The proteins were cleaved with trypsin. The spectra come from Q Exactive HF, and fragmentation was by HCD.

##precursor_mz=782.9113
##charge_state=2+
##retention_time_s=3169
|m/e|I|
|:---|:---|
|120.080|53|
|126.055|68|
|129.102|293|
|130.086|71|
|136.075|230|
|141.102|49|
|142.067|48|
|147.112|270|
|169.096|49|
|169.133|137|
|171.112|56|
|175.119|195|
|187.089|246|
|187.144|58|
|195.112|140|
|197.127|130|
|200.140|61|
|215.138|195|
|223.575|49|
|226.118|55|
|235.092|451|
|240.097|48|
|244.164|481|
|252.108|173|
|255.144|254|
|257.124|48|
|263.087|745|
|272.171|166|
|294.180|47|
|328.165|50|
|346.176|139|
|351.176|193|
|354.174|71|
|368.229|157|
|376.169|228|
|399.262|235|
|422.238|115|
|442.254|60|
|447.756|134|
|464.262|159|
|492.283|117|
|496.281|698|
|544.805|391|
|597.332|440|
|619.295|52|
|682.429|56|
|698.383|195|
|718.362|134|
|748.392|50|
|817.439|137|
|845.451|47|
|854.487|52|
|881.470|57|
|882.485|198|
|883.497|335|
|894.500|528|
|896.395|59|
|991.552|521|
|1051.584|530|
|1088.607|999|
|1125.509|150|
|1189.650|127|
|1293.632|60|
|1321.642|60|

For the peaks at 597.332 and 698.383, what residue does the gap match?
The gap equals 101.051 and corresponds to threonine (T), which has a residue mass of 101.048.

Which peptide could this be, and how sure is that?
MMLTPPPVTPQQPK
Probability: 99%

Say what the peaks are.
y1-H2O = 129.102 | y1-NH3 = 130.086 | y1 = 147.112 | internal-PV-CO = 169.133 | internal-LT-CO = 187.144 | internal-PP = 195.112 | internal-PV = 197.127 | internal-LT = 215.138 | internal-PQ = 226.118 | a2 = 235.092 | y2 = 244.164 | internal-QQ = 257.124 | b2 = 263.087 | internal-PPV = 294.180 | internal-MLT-H2O = 328.165 | internal-MLT = 346.176 | internal-PQQ = 354.174 | b3 = 376.169 | y8++ = 447.756 | internal-PPPVT = 492.283 | y9++ = 496.281 | y10++ = 544.805 | y5 = 597.332 | y6 = 698.383 | y8 = 894.500 | y9 = 991.552 | y10 = 1088.607 | y11 = 1189.650

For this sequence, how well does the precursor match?
Since the calculated m/z is 782.9149, the error works out to -4.6 ppm.